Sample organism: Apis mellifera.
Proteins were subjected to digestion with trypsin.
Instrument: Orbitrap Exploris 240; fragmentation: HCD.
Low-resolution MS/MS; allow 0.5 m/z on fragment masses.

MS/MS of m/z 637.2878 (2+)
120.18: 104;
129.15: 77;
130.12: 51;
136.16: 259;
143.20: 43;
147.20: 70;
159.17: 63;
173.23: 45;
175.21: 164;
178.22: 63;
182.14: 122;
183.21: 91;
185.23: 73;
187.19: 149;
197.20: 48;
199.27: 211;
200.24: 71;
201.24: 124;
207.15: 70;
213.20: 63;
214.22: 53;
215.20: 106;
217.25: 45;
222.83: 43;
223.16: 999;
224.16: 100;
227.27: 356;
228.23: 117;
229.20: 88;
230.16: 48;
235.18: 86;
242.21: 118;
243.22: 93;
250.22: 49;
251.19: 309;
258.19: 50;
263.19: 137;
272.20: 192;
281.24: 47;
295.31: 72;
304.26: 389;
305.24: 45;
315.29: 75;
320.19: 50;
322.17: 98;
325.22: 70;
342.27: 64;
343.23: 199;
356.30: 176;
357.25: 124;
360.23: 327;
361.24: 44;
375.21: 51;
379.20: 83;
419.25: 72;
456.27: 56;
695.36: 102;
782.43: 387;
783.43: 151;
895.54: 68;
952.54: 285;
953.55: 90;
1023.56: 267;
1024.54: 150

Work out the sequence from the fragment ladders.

Precursor record: m/z 637.2878 | charge 2+ | neutral mass 1272.561 Da.

Series: y; read from: C-terminus; start: water plus a proton (19.018):
y1 175.21: +156.19 = R
y2 304.26: +129.05 = E
y3 419.25: +114.99 = D
y5 695.36: +276.11 = perhaps E + F, or E + M(+15.99), or L/I + Y (order unknown)
y6 782.43: +87.07 = S
y7 895.54: +113.11 = L/I
y8 952.54: +57.00 = G
y9 1023.56: +71.02 = A
MH+ minus the last y ion: 250.01 = perhaps C + F, or C + M(+15.99), or H + L/I, or S + Y (order unknown)

b series from the N-terminal end, starting value H+ (1.007):
b2 251.19: +250.18 = perhaps C + F, or C + M(+15.99), or H + L/I, or S + Y (order unknown)
b3 322.17: +70.98 = A
b4 379.20: +57.03 = G

Partial sequence: (250.18 Da)AGLS(276.11 Da)DER. Leu and Ile weigh the same, so both are written L.

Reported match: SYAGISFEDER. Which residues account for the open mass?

250.18 Da is SY, whose residues add up to 250.095.
276.11 Da is FE, whose residues add up to 276.111.
The whole peptide comes to 1272.562 Da, against 1272.561 measured.

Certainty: 0.99
Interpreted peaks:
- 120.18: immonium F
- 136.16: immonium Y
- 175.21: y1
- 223.16: a2
- 251.19: b2
- 304.26: y2
- 322.17: b3
- 379.20: b4
- 419.25: y3
- 695.36: y5
- 782.43: y6
- 783.43: y6 M+1
- 895.54: y7
- 952.54: y8
- 953.55: y8 M+1
- 1023.56: y9
- 1024.54: y9 M+1